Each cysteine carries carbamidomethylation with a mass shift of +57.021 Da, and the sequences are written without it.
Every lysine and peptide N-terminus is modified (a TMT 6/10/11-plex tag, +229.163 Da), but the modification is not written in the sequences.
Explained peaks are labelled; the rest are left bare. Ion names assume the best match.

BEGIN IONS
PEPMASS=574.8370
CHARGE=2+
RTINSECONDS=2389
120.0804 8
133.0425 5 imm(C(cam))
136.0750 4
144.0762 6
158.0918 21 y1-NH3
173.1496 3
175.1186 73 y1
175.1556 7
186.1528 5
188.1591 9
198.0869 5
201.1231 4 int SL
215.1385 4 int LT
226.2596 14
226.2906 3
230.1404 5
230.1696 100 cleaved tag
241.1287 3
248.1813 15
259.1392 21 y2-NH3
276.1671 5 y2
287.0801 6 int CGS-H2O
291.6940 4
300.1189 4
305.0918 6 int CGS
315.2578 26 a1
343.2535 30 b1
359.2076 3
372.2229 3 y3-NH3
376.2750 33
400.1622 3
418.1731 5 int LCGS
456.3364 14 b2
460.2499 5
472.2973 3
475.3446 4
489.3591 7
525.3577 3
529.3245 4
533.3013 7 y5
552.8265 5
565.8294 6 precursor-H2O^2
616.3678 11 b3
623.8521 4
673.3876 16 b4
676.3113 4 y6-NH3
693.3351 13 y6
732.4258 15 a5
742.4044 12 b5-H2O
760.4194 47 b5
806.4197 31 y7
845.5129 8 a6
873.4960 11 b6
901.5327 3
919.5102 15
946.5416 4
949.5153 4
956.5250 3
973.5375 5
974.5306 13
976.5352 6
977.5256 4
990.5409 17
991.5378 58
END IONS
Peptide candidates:
#1 LLCGSLTR (very high, 99%)
PTMs: only the fixed ones
Formula: C46[13C]4H90N13[15N]O14S
Explained intensity: 63%
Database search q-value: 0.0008
Protein: Gem-associated protein 4 (GEMIN4, P57678)
Protein positions: 942-949
Organism: Homo sapiens
Order taken from the database: none

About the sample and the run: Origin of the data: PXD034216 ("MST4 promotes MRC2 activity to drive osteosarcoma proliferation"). The sample was sourced from Homo sapiens. Sample details: strain: SaOS-2; material: osteosarcoma cells; tmt mix: MST4 overexpression and empty vector control, three replicates each. The protease used was trypsin. Fragmentation was carried out by HCD, with Orbitrap Fusion as the instrument.